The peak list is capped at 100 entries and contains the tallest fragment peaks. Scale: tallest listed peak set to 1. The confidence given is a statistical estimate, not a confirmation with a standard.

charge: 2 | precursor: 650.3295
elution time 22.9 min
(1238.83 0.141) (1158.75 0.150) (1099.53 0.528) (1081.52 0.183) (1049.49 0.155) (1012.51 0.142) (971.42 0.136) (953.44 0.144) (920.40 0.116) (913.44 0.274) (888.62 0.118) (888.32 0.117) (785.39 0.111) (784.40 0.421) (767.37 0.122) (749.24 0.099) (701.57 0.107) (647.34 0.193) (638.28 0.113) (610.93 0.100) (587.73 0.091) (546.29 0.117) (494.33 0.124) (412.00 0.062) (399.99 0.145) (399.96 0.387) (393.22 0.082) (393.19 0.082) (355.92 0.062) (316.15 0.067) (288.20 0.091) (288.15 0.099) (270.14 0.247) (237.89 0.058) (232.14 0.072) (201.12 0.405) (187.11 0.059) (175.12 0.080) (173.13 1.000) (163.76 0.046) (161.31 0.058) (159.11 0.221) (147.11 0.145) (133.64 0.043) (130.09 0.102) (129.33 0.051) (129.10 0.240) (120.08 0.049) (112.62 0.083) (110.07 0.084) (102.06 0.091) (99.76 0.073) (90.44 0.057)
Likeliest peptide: SISVEHTGNVEK, 99%
Formula: C54H90N16O21
Error: -1.7 ppm
Matched intensity: 58%
Backbone bonds with an ion: 7 of 11
Fragment matches: 102.06 = imm E | 110.07 = imm H | 129.10 = y1-18 | 130.09 = y1-17 | 147.11 = y1 | 159.11 = internal SV-28 | 173.13 = a2 | 187.11 = internal SV | 201.12 = b2 | 270.14 = b3-18 | 288.15 = b3 | 316.15 = internal SVE | 546.29 = y5 | 647.34 = y6 | 767.37 = y7-17 | 784.40 = y7 | 913.44 = y8 | 1012.51 = y9 | 1081.52 = y10-18 | 1099.53 = y10

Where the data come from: The sample is from Schistosoma mansoni. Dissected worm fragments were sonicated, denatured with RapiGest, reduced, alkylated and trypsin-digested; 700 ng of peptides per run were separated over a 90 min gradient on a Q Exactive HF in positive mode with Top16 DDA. Sample details: material: esophageal fragment of adult worm; time: adult, 45 days after mouse infection. Cleaved with trypsin. Run on Q Exactive HF.